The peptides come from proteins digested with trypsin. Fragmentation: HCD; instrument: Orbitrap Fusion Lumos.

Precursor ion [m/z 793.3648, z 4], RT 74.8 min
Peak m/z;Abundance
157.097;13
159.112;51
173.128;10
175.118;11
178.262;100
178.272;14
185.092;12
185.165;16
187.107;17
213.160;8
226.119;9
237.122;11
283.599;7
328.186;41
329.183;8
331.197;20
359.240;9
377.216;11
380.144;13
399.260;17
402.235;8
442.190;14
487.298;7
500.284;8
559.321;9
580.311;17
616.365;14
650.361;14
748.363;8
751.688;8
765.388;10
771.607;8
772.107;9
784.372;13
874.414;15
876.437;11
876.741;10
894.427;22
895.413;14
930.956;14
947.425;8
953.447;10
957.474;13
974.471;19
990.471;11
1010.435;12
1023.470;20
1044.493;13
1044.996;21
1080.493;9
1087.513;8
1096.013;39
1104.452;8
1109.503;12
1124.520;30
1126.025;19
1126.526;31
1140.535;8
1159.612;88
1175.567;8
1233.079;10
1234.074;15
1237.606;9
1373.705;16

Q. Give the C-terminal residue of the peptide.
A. K = lysine.

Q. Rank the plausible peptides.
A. SPQETYDVYC(pam)YVDHLDGDVFHLTAPSK
How sure: 90%
Other possibilities: none found

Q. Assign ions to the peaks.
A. 331.197 y3, 402.235 y4, 616.365 y6, 377.216 y7 2+, 500.284 y9 2+, 957.474 y17 2+, 1044.493 y18 2+, 1126.025 y19 2+, 1175.567 y20 2+, 1233.079 y21 2+, 876.741 y22 3+, 953.447 y24 3+, 771.607 y26 4+, 185.092 b2, 442.190 b4, 947.425 b24 3+, 157.097 a2, 1044.996 y18 2+ M+1, 1126.526 y19 2+ M+1